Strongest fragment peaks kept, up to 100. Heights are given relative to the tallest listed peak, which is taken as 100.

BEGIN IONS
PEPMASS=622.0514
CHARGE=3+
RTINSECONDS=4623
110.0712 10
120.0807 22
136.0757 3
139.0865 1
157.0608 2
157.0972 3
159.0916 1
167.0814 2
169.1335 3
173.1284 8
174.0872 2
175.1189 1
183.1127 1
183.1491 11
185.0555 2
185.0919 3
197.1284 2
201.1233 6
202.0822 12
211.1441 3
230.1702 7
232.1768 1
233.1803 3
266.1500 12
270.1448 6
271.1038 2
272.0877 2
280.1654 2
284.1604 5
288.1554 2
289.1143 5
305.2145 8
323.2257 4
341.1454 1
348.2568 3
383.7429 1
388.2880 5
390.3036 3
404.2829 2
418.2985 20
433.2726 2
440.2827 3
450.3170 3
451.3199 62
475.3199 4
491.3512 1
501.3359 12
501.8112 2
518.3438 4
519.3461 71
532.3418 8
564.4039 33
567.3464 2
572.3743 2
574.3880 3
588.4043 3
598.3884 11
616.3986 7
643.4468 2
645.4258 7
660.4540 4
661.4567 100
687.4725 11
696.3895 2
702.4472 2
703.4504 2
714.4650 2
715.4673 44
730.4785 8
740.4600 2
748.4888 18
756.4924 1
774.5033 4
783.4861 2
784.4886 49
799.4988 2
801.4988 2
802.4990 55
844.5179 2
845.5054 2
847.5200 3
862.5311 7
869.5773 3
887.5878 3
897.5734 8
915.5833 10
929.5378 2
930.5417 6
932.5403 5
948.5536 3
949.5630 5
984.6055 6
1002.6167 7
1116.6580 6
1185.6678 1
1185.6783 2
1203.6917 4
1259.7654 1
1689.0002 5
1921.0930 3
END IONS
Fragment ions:
y3+	661.4567
b2+	519.3461
y1+	451.3199
b5+	802.4990
b5-H2O+	784.4886
b4+	715.4673
y2+	564.4039
b1+	418.2985
y4+	748.4888
int. PVS-H2O	266.1500
b2-H2O+	501.3359
int. SN	202.0822
b3-H2O+	598.3884
a4+	687.4725
int. PL-CO	183.1491
b6+	915.5833
int. SL-CO	173.1284
intact tag	305.2145
y4-H2O+	730.4785
b6-H2O+	897.5734
b7+	1002.6167
b3+	616.3986
y5+	862.5311
b7-H2O+	984.6055
int. SLS-H2O	270.1448
int. SL	201.1233
b8+	1116.6580
int. SNS	289.1143
int. PVS	284.1604
y6-NH3+	932.5403
y6+	949.5630
b9+	1203.6917
a5+	774.5033
int. PV-CO	169.1335
a1+	390.3036
int. SP-CO	157.0972
a3+	588.4043
int. PL	211.1441
int. SP	185.0919
a6+	887.5878
int. SN-CO	174.0872
b9-H2O+	1185.6783
int. SLS	288.1554
y5-H2O+	844.5179
int. SNS-H2O	271.1038
int. SP-H2O	167.0814
int. PV	197.1284
y5-NH3+	845.5054
y3-H2O+	643.4468
int. SL-H2O	183.1127
a2+	491.3512
Match: [TMTpro]-LTPVSLSNSPLK[TMTpro]
Probability: 0.99
Elemental formula: C72[13C]14H148N16[15N]4O24
Error: -0.1 ppm
Bond coverage: 11 of 11
Species: Rattus norvegicus
Measured neutral mass: 1863.132 Da

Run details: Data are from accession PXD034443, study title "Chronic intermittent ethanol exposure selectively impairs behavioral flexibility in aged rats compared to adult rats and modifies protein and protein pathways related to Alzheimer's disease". Taxonomy: Rattus norvegicus. Sample details: material: hippocampus; time: young adult (8 weeks old at start); tmt mix: ethanol gavage and water gavage rats; fraction: 19. Digestion of the proteins employed trypsin. The instrument in this experiment was Q Exactive HF.